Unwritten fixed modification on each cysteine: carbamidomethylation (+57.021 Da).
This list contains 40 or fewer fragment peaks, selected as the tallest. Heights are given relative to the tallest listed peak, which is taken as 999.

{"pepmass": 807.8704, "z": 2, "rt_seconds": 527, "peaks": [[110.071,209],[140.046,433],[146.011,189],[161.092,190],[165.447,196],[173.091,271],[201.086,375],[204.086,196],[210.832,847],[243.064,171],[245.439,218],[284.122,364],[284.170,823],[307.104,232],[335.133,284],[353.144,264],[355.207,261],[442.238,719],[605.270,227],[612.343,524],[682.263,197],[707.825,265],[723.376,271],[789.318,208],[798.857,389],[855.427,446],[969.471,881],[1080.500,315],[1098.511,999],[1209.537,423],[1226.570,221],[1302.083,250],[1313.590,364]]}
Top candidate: EATSQENDQGISAHK
Chance of being right: 99%
Other candidates: -
Calculated mass: 1613.7281 Da
Share of listed intensity explained: 68%
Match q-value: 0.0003
Fragment matches:
* 1098.511 = y10
* 969.471 = y9
* 284.170 = y2
* 442.238 = y4
* 612.343 = y6
* 855.427 = y8
* 1209.537 = y11-NH3
* 798.857 = prec-H2O++
* 201.086 = b2
* 1313.590 = y12
* 284.122 = b3-H2O
* 1080.500 = y10-H2O
* 173.091 = a2
* 723.376 = y7-NH3
* 707.825 = y13++
* 355.207 = y3
* 605.270 = y11-NH3++
* 1226.570 = y11
* 110.071 = imm H

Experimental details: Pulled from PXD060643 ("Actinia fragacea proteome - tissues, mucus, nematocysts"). The sample is from Actinia fragacea. Protein cleavage by trypsin. The experiment used Q Exactive HF as its mass spectrometer.